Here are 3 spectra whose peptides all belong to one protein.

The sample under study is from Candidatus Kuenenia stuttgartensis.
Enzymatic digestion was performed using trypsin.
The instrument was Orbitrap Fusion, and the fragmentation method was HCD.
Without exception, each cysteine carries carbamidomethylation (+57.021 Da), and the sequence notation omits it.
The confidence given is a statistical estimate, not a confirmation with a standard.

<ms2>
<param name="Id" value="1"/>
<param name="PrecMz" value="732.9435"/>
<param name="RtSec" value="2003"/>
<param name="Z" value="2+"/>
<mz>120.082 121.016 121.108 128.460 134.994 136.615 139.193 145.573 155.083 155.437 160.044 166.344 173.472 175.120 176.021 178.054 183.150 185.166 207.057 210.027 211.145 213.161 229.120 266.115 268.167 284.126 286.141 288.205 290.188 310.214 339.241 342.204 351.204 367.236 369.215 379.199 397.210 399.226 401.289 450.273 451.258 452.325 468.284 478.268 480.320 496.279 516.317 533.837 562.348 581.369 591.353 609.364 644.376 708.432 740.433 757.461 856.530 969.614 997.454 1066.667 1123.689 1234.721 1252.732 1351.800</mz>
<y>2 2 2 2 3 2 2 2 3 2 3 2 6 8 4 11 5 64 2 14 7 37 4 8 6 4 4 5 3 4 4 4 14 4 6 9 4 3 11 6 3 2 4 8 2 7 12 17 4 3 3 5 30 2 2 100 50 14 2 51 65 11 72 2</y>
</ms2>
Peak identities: 175.120 = y(1) +R | 288.205 = y(2) +L | 401.289 = y(3) +I | 516.317 = y(4) +D | 644.376 = y(5) +Q | 757.461 = y(6) +L | 856.530 = y(7) +V | 969.614 = y(8) +L | 1066.667 = y(9) +P | 533.837 = y(9)^2 | 1123.689 = y(10) +G | 562.348 = y(10)^2 | 1252.732 = y(11) +E | 1351.800 = y(12) +V | 213.161 = b(2) +LV | 342.204 = b(3) +E | 399.226 = b(4) +G | 496.279 = b(5) +P | 609.364 = b(6) +L | 708.432 = b(7) +V | 740.433 = y(6)-17 | 1234.721 = y(11)-18 | 478.268 = b(5)-18 | 591.353 = b(6)-18 | 185.166 = a(2) | 468.284 = a(5) | 581.369 = a(6) | 155.083 = int. GP | 183.150 = int. PL-28 | 211.145 = int. PL | 229.120 = int. VE | 266.115 = int. EGP-18 | 268.167 = int. GPL | 284.126 = int. EGP | 286.141 = int. VEG | 310.214 = int. PLV | 367.236 = int. GPLV | 397.210 = int. EGPL
Sequence: LVEGPLVLQDILR, 99%

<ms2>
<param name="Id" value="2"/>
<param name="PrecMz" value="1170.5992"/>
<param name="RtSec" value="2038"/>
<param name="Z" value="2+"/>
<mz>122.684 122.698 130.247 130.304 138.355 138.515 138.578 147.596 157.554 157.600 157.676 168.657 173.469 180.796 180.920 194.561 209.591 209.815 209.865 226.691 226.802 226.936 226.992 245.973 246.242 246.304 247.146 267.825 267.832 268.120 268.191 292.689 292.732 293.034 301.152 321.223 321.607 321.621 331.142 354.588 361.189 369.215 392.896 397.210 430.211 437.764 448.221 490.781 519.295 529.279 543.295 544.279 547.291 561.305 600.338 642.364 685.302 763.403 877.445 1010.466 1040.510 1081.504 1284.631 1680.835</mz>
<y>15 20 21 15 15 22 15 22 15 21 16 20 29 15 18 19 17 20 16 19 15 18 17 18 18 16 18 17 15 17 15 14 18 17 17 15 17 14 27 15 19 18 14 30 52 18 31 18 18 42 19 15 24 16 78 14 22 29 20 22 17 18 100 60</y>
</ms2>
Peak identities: 600.338 = y(5) | 763.403 = y(6) +Y | 877.445 = y(7) +N | 1040.510 = y(8) +Y | 1284.631 = y(10) +PF | 1680.835 = y(14) | 247.146 = b(2) +VF | 361.189 = b(3) +N | 448.221 = b(4) +S | 547.291 = b(5) +V | 430.211 = b(4)-18 | 529.279 = b(5)-18 | 642.364 = b(6)-18 | 519.295 = a(5) | 301.152 = int. NSV | 397.210 = int. LPEG | 685.302 = int. PFYNY
Sequence: VFNSVLPEGIPFYNYPLDQK, 99%

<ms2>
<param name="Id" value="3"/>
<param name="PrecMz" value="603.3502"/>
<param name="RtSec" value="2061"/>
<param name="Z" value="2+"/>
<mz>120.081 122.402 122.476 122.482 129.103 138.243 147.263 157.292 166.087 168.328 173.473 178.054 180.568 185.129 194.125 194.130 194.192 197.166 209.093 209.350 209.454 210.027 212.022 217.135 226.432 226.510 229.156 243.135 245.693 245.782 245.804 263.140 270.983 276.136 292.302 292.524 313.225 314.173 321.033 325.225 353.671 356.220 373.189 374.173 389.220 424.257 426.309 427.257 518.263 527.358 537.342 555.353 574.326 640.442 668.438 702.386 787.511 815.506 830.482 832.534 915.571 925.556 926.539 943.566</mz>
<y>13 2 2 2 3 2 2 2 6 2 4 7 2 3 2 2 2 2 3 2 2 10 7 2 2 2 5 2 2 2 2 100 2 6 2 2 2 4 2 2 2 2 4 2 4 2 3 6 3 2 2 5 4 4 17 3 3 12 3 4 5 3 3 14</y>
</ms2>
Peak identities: 166.087 = y(1) +F | 263.140 = y(2) +P | 313.225 = b(3) +KIA | 426.309 = b(4) +L | 555.353 = b(5) +E | 668.438 = b(6) +L | 815.506 = b(7) +F | 943.566 = b(8) +Q | 373.189 = y(3)-18 | 374.173 = y(3)-17 | 537.342 = b(5)-18 | 925.556 = b(8)-18 | 926.539 = b(8)-17 | 527.358 = a(5) | 640.442 = a(6) | 787.511 = a(7) | 915.571 = a(8) | 185.129 = int. IA | 243.135 = int. LE | 276.136 = int. FQ | 314.173 = int. ALE | 356.220 = int. LEL | 389.220 = int. LFQ | 427.257 = int. IALE | 518.263 = int. ELFQ | 120.081 = immonium F
Sequence: KIALELFQPF, 99%

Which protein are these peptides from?
DNA-directed RNA polymerase subunit beta' (rpoC, Q1Q127, Kuenenia stuttgartiensis).

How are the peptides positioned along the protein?
KIALELFQPF (367-376), VFNSVLPEGIPFYNYPLDQK (577-596), LVEGPLVLQDILR (1185-1197).

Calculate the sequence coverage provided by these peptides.
The sequence coverage is 43 of 1369 residues, equal to 3%.